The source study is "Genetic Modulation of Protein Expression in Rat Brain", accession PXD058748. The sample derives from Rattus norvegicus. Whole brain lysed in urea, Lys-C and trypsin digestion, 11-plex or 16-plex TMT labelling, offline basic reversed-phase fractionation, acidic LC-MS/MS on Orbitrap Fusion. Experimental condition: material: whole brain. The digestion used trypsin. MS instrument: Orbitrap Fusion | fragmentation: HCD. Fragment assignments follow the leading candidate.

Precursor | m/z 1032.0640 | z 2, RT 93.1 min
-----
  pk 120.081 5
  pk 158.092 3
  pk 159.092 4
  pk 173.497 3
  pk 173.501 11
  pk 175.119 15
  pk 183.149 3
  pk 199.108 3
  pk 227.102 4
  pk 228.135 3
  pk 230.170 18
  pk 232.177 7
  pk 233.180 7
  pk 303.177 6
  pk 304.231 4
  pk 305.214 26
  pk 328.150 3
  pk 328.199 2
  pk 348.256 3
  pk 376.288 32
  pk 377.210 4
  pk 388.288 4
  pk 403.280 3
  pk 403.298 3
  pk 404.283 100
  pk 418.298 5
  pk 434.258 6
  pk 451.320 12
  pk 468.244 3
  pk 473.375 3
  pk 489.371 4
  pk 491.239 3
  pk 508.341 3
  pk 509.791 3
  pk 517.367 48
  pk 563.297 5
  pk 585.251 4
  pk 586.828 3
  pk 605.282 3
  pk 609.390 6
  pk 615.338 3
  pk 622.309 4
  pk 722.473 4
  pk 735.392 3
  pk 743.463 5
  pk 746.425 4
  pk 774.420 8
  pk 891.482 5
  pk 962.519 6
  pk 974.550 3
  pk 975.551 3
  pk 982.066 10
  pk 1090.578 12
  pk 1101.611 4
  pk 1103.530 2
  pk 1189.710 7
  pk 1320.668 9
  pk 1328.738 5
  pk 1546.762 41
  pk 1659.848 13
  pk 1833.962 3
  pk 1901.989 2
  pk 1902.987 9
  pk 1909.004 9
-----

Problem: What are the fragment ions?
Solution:
- 175.12: y1
- 622.31: y4
- 735.39: y5
- 891.48: y7
- 962.52: y8
- 1090.58: y9
- 1320.67: y11
- 1546.76: y13
- 1659.85: y14
- 404.28: b1
- 517.37: b2
- 743.46: b4
- 1101.61: b7
- 1328.74: b10
- 158.09: y1-NH3
- 491.24: y3-NH3
- 605.28: y4-NH3
- 376.29: a1
- 489.37: a2
- 199.11: int PE-CO
- 227.10: int PE
- 228.14: int LN
- 328.15: int PET
- 585.25: int PETEQ
- 120.08: F immonium
- 159.09: W immonium
- 305.21: cleaved tag

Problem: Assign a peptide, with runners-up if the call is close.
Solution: [+304.2071]-VIPETEQAGVLNWFR [0.99]